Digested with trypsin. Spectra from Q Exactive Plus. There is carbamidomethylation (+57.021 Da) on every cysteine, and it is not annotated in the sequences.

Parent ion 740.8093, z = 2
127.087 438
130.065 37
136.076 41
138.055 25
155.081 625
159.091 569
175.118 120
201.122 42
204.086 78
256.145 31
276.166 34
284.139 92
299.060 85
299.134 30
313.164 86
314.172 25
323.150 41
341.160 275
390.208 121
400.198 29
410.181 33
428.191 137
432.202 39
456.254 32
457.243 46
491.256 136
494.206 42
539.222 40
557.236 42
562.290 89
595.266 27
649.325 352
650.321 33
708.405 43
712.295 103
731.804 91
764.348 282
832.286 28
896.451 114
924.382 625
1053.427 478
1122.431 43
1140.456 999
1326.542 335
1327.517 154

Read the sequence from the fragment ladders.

The precursor at m/z 740.8093, charge 2+, has a neutral mass of 1479.604 Da.

Beginning at water plus a proton (19.018), read the y ions from the C-terminus:
y1 175.118: +156.100 = R
y2 276.166: +101.048 = T
y3 390.208: +114.042 = N
y4 491.256: +101.048 = T
y5 562.290: +71.034 = A
y6 649.325: +87.035 = S
y7 764.348: +115.023 = D
y8 924.382: +160.034 = C(+57.02)
y9 1053.427: +129.045 = E
y10 1140.456: +87.029 = S
y11 1326.542: +186.086 = W
From the final y ion to the full peptide (MH+): 154.07 = a mass that would fit G + P

Take a proton (1.007) as the start and read the b series from the N-terminus:
b2 155.081: +154.074 = a mass that would fit G + P
b3 341.160: +186.079 = W
b4 428.191: +87.031 = S
b5 557.236: +129.045 = E
b7 832.286: +275.050 = a mass that would fit C(+57.02) + D

Putting the steps together: [154.074 Da]WSECDSATNTR. This is not a full sequence.

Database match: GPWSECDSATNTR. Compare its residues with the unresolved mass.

- GP: calculated 154.074, observed 154.074
Whole peptide: calculated 1479.605 Da, measured 1479.604.

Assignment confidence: firm, 99%
Ions assigned: {"y10": 1140.456, "b2": 155.081, "y8": 924.382, "immonium W": 159.091, "y9": 1053.427, "a2": 127.087, "y6": 649.325, "y11": 1326.542, "y7": 764.348, "b3": 341.160, "b4": 428.191, "y4": 491.256, "y3": 390.208, "y1": 175.118, "y12(2+)": 712.295, "internal PW": 284.139, "parent-H2O(2+)": 731.804, "y5": 562.290, "a3": 313.164, "y10-H2O": 1122.431, "b5": 557.236, "b3-H2O": 323.150, "b5-H2O": 539.222, "y2": 276.166, "b4-H2O": 410.181, "internal PW-CO": 256.145, "a4": 400.198, "b7": 832.286}